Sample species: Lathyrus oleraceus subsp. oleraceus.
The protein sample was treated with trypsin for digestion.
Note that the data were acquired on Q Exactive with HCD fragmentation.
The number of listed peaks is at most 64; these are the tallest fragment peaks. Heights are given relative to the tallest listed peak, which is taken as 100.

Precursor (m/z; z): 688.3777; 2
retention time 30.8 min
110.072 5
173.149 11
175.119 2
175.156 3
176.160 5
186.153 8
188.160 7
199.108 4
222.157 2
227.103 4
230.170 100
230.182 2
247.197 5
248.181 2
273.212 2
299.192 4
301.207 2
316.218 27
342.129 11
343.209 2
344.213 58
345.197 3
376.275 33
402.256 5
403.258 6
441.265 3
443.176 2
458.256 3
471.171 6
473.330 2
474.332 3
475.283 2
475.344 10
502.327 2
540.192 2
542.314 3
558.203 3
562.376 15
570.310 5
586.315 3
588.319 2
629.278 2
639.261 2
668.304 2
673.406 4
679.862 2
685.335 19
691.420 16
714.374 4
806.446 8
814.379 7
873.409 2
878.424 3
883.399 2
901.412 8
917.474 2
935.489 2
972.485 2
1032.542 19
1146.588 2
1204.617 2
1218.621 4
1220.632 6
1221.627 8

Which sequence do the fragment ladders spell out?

The precursor's neutral mass is 1374.741 Da, given m/z 688.3777 and charge 2+.

From a start of water plus a proton (19.018), the y ions read from the C-terminal end:
y1 376.275: +357.257 = K(+229.16)
y2 475.344: +99.069 = V
y3 562.376: +87.032 = S
y4 691.420: +129.044 = E
y5 806.446: +115.026 = D
y6 935.489: +129.043 = E
y7 1032.542: +97.053 = P
From the end of the y ladder to the whole peptide (MH+): 343.21 = N with the terminal +229.16

b ladder as read from the N-terminus, with a proton (1.007) as the base:
b1 344.213: +343.206 = N with the terminal +229.16
b2 441.265: +97.052 = P
b3 570.310: +129.045 = E
b4 685.335: +115.025 = D
b5 814.379: +129.044 = E
b6 901.412: +87.033 = S
Last b ion to MH+ minus water: 456.33 = tentatively K(+229.16) + V, order unknown

It matches (+229.16)-NPEDESVK(+229.16), which is 1374.740 Da by calculation.

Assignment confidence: 99%
Marked peaks: 376.275 [y1], 475.344 [y2], 562.376 [y3], 691.420 [y4], 806.446 [y5], 935.489 [y6], 1032.542 [y7], 344.213 [b1], 441.265 [b2], 570.310 [b3], 685.335 [b4], 814.379 [b5], 901.412 [b6], 673.406 [y4-H2O], 917.474 [y6-H2O], 668.304 [b4-NH3], 883.399 [b6-H2O], 316.218 [a1], 542.314 [a3], 679.862 [precursor-NH3^2], 199.108 [PE-CO internal], 227.103 [PE internal], 342.129 [PED internal], 471.171 [PEDE internal], 558.203 [PEDES internal], 230.170 [intact tag]